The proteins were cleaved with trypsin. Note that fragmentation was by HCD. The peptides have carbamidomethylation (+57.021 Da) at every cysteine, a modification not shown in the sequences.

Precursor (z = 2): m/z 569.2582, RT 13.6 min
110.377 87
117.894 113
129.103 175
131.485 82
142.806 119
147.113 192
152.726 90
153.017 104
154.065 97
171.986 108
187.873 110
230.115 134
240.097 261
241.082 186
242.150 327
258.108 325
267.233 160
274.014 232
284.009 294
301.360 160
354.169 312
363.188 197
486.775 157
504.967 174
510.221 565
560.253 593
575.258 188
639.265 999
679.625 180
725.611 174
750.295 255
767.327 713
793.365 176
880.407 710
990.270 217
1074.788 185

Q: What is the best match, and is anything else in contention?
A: QELQEM[Oxidation]SEK (very strong)

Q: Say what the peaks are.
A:
mz,ion
129.103,y1-H2O+
147.113,y1+
230.115,a2+
240.097,b2-H2O+
241.082,b2-NH3+
242.150,internal LQ
258.108,b2+
354.169,b3-NH3+
363.188,y3+
510.221,y4+
560.253,p-H2O++
639.265,y5+
750.295,y6-NH3+
767.327,y6+
880.407,y7+

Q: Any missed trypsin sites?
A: There are none.